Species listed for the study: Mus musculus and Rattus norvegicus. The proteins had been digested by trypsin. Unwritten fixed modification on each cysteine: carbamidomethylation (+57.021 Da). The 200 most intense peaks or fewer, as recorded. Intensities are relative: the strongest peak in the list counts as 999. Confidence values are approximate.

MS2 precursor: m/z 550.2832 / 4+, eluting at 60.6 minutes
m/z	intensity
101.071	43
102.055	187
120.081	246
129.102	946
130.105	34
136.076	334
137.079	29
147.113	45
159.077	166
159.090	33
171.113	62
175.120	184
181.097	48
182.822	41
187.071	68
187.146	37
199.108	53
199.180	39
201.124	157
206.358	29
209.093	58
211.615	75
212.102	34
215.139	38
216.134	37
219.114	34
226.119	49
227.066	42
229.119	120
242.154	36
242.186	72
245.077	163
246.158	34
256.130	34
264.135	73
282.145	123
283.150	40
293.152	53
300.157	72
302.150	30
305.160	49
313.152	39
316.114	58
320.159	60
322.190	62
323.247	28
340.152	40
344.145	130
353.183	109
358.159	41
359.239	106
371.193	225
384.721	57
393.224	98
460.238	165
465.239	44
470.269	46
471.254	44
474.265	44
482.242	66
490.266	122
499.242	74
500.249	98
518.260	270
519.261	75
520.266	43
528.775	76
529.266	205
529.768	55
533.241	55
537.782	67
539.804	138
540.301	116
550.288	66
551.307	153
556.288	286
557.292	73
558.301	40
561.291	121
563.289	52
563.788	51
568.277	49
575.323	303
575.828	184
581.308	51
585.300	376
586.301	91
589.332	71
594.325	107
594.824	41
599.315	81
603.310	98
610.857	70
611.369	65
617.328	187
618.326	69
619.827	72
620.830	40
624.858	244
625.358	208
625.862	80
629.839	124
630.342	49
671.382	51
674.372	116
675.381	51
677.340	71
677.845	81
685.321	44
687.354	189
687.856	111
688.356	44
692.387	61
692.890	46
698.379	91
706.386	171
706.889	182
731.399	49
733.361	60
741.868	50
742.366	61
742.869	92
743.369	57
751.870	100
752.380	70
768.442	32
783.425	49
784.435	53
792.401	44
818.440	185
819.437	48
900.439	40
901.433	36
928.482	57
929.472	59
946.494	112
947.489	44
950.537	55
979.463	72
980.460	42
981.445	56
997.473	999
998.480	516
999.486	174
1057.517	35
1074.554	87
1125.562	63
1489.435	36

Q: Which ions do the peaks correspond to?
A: y1 +R at 175.120, y2 +F at 322.190, y3 +A at 393.224, y4 +Y at 556.288, y5 +E at 685.321, y8 +PNT at 997.473, y8(2+) at 499.242, y9 +K at 1125.562, y9(2+) at 563.289, y10(2+) +L at 619.827, y11(2+) +D at 677.340, y12(2+) +E at 741.868, b2 +PT at 199.108, b3 +T at 300.157, b4 +A at 371.193, b5 +F at 518.260, b6 +V at 617.328, y2-NH3 at 305.160, y8-H2O at 979.463, y12-NH3(2+) at 733.361, b2-H2O at 181.097, b3-H2O at 282.145, b4-H2O at 353.183, b5-H2O at 500.249, b6-H2O at 599.315, b7-H2O at 698.379, a2 at 171.113, a5 at 490.266, a6 at 589.332, internal TAF-H2O at 302.150, internal PNT at 313.152, internal TAF at 320.159, internal EDL-H2O at 340.152, internal VED at 344.145, internal EDL at 358.159, E immonium at 102.055, F immonium at 120.081, Y immonium at 136.076, Y immonium isotope at 137.079, b3-H2O isotope at 283.150, b5 isotope at 519.261, b5 2nd isotope at 520.266, y4 isotope at 557.292, y9(2+) isotope at 563.788, b6 isotope at 618.326, y11(2+) isotope at 677.845, y12(2+) isotope at 742.366, y12(2+) 2nd isotope at 742.869, y12(2+) 3rd isotope at 743.369, y8-H2O isotope at 980.460, y8 isotope at 998.480, y8 2nd isotope at 999.486

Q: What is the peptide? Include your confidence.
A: PTTAFVVEDLKPNTEYAFR - 99%

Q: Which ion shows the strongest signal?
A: The peak at m/z 997.473 comes from y8, that is, the last 8 residues (PNTEYAFR), charge 1+.